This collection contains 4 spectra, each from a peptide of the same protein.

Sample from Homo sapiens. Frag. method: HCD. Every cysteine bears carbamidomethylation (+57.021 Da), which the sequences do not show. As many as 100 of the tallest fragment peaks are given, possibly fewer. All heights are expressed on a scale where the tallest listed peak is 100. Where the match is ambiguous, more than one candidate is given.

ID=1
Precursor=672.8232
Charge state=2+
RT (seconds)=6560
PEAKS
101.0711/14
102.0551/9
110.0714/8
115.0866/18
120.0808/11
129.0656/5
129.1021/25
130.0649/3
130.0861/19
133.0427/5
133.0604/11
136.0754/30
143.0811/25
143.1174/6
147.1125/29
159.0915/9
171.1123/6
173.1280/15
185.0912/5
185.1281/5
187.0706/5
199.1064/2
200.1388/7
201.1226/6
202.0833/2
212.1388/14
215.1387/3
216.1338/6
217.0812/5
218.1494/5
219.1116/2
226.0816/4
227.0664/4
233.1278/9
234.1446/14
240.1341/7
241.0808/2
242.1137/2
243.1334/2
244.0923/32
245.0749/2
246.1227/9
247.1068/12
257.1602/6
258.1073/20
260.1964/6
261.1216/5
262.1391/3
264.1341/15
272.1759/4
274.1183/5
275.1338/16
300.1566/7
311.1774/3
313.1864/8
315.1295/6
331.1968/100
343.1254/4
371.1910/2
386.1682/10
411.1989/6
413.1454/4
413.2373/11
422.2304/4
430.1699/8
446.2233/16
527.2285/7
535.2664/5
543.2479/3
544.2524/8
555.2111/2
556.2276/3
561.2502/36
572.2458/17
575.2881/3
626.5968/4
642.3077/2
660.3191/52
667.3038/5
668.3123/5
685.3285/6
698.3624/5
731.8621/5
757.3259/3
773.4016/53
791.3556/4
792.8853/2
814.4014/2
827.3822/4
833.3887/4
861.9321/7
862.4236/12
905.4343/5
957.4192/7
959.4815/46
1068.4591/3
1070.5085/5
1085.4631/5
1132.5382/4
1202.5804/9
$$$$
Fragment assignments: 147.1125: y1, 234.1446: y2, 331.1968: y3, 446.2233: y4, 561.2502: y5, 660.3191: y6, 773.4016: y7, 959.4815: y8, 143.0811: b2, 258.1073: b3, 386.1682: b4, 572.2458: b5, 685.3285: b6, 129.1021: y1-H2O, 130.0861: y1-NH3, 216.1338: y2-H2O, 313.1864: y3-H2O, 642.3077: y6-H2O, 1070.5085: y9-NH3, 535.2664: y9-H2O++, 115.0866: a2, 544.2524: a5, 185.0912: int. PS, 187.0706: int. AD, 244.0923: int. DQ, 315.1295: int. ADQ, 430.1699: int. DQW, 101.0711: immonium Q, 159.0915: immonium W
Leading candidate: AADQWLVN(+0.98)DPSK, 99%

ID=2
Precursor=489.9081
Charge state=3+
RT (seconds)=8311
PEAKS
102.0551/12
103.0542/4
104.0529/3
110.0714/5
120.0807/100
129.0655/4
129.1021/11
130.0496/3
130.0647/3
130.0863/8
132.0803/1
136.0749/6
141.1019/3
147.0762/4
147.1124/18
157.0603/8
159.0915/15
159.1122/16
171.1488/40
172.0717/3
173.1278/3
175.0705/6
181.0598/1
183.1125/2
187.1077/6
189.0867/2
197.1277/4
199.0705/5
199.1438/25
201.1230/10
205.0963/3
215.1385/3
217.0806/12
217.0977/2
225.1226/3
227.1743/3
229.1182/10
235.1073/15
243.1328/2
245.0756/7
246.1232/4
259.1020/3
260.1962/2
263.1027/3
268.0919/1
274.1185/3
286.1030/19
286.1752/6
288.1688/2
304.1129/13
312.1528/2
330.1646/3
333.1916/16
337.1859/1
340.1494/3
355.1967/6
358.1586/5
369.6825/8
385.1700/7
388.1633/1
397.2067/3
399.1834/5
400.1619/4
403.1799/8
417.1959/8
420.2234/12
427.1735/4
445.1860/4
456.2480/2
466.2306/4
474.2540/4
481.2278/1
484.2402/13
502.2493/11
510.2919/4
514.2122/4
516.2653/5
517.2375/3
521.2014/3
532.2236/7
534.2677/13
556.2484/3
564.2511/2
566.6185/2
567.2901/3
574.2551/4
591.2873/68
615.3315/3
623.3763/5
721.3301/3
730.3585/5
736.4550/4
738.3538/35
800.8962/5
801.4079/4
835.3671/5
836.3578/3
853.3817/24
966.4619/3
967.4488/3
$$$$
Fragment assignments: 147.1124: y1, 333.1916: y2, 420.2234: y3, 534.2677: y4, 591.2873: y5, 738.3538: y6, 369.6825: y6++, 853.3817: y7, 966.4619: y8, 199.1438: b2, 286.1752: b3, 502.2493: b5, 615.3315: b6, 730.3585: b7, 129.1021: y1-H2O, 130.0863: y1-NH3, 517.2375: y4-NH3, 574.2551: y5-NH3, 721.3301: y6-NH3, 835.3671: y7-H2O, 836.3578: y7-NH3, 355.1967: b4-H2O, 171.1488: a2, 474.2540: a5, 147.0762: int. SS-CO, 157.0603: int. SS-H2O, 159.1122: int. VS-CO, 172.0717: int. GN, 175.0705: int. SS, 187.1077: int. VS, 189.0867: int. SE-CO, 199.0705: int. SE-H2O, 201.1230: int. LD-CO, 205.0963: int. FG, 215.1385: int. EL-CO, 217.0806: int. SE, 225.1226: int. EL-H2O, 229.1182: int. LD, 235.1073: int. DF-CO, 243.1328: int. EL, 246.1232: int. SW-CO, 259.1020: int. GNS, 263.1027: int. DF, 274.1185: int. SW, 286.1030: int. SSE-H2O, 304.1129: int. SSE, 312.1528: int. SEL-H2O, 330.1646: int. SEL, 340.1494: int. ELD-H2O, 358.1586: int. ELD, 388.1633: int. NSW, 403.1799: int. VSSE, 417.1959: int. SSEL, 102.0551: immonium E, 120.0807: immonium F, 159.0915: immonium W
Leading candidate: VVSSELDFGNSWK, 99%

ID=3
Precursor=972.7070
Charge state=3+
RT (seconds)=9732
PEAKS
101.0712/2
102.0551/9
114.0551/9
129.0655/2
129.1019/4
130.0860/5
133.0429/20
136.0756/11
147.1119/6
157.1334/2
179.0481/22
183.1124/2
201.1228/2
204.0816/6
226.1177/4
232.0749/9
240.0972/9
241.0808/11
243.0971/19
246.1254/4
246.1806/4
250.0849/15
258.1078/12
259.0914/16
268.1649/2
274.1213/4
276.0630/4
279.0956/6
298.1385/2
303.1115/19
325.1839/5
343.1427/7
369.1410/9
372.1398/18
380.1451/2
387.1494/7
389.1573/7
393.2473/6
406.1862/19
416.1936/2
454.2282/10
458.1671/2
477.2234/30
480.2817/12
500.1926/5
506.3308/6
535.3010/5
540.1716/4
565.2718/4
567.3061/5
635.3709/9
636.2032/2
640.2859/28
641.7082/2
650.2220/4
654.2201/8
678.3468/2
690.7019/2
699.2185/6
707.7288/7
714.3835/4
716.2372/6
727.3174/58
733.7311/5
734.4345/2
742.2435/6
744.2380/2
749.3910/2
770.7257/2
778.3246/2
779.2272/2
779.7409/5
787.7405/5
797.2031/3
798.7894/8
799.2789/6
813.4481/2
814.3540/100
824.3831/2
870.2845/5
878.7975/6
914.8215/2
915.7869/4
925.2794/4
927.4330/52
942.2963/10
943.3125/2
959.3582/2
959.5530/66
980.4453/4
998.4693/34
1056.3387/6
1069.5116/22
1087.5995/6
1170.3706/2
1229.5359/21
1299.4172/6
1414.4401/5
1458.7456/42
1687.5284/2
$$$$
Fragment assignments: 179.0481: y1, 250.0849: y2, 406.1862: y3, 477.2234: y4, 640.2859: y5, 727.3174: y6, 814.3540: y7, 927.4330: y8, 998.4693: y9, 1069.5116: y10, 1229.5359: y11, 279.0956: b2, 380.1451: b3, 540.1716: b4, 654.2201: b5, 942.2963: b7, 1056.3387: b8, 1170.3706: b9, 1299.4172: b10, 1414.4401: b11, 232.0749: y2-H2O, 389.1573: y3-NH3, 980.4453: y9-H2O, 636.2032: b5-H2O, 925.2794: b7-NH3, 183.1124: int. LS-H2O, 201.1228: int. LS, 246.1254: int. CL-CO, 274.1213: int. CL, 276.0630: int. DC, 303.1115: int. CAA, 416.1936: int. LCAA, 101.0712: immonium Q, 102.0551: immonium E, 133.0429: immonium C(cam), 136.0756: immonium Y
Leading candidate: YDTCNCQNNEDCLCAALSSYARAC, 99%

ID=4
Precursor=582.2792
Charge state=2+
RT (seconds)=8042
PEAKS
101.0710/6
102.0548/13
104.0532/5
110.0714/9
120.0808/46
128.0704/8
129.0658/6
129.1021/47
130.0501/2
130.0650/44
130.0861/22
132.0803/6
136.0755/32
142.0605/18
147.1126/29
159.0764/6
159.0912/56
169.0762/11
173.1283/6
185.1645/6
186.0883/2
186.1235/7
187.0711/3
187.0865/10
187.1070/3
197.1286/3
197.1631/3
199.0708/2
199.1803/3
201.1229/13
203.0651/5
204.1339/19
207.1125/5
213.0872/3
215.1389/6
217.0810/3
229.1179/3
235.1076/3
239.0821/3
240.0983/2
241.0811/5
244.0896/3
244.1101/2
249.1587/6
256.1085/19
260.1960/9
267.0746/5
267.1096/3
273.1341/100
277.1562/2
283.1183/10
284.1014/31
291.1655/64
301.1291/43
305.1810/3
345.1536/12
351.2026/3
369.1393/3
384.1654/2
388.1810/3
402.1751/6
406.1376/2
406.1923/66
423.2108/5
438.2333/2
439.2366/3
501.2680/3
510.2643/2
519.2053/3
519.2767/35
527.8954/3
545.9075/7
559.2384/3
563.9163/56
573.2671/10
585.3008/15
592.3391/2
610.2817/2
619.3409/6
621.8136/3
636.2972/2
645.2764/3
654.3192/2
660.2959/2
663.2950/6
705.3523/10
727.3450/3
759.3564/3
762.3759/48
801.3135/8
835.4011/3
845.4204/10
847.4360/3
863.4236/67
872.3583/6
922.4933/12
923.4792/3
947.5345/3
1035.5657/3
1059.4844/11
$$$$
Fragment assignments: 147.1126: y1, 204.1339: y2, 291.1655: y3, 406.1923: y4, 519.2767: y5, 705.3523: y6, 762.3759: y7, 863.4236: y8, 301.1291: b2, 402.1751: b3, 645.2764: b5, 129.1021: y1-H2O, 130.0861: y1-NH3, 186.1235: y2-H2O, 187.1070: y2-NH3, 388.1810: y4-H2O, 501.2680: y5-H2O, 845.4204: y8-H2O, 423.2108: y8-H2O++, 283.1183: b2-H2O, 284.1014: b2-NH3, 384.1654: b3-H2O, 273.1341: a2, 573.2671: p-H2O++, 159.0764: int. TG, 201.1229: int. LD-CO, 203.0651: int. DS, 229.1179: int. LD, 345.1536: int. WTG, 159.0912: immonium W
Leading candidate: NWTGWLDSGK, 99%

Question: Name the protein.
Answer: Mucin-2 (MUC2, Q02817).